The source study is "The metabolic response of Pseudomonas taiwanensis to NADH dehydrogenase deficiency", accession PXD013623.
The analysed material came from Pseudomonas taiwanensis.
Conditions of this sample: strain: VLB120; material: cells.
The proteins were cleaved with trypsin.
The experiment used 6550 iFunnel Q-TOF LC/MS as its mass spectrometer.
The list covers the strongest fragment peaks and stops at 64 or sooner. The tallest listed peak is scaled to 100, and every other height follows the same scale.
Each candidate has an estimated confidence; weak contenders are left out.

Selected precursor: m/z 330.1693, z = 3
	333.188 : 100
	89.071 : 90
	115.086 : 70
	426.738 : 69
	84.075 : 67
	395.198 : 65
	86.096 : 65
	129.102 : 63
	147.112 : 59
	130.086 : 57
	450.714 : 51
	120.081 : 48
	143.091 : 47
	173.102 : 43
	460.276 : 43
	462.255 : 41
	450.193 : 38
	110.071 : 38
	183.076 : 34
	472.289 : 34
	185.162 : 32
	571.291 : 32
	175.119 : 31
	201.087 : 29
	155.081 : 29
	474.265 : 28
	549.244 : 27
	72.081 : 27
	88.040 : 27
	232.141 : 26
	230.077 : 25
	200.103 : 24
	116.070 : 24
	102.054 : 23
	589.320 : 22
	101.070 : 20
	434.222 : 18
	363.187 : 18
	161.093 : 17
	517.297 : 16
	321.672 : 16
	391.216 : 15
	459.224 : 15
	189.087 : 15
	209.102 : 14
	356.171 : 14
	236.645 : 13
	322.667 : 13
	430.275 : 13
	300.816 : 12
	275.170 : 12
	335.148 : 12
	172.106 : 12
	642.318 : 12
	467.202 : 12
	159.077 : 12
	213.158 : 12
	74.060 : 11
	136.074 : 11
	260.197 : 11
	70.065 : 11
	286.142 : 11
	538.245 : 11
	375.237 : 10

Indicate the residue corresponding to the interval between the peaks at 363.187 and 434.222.
With a residue mass of 71.037, alanine (A) matches the gap of 71.035.

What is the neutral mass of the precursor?
Neutral mass = 3 × (m/z − 1.00728) = 987.486 Da.

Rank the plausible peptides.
{"AQFAHATDK": "high, 90%"}

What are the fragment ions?
74.060 -> y1(2+) | 88.040 -> immonium D | 101.070 -> immonium Q | 110.071 -> immonium H | 120.081 -> immonium F | 129.102 -> y1-H2O | 130.086 -> y1-NH3 | 147.112 -> y1 | 172.106 -> a2 | 183.076 -> b2-NH3 | 200.103 -> b2 | 209.102 -> y4-NH3(2+) | 286.142 -> y5(2+) | 356.171 -> internal FAH | 363.187 -> y3 | 395.198 -> y7(2+) | 434.222 -> y4 | 450.714 -> y8-NH3(2+) | 459.224 -> y8(2+) | 538.245 -> b5-NH3 | 571.291 -> y5 | 642.318 -> y6

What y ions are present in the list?
y1, y3, y4, y5, y6, y7 and y8.

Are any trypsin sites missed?
Missed cleavages: none.

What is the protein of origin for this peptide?
Malate dehydrogenase (HU747_03055, A0ABR6V2J7), residues 236 to 244; number of other genes with the same peptide: 1.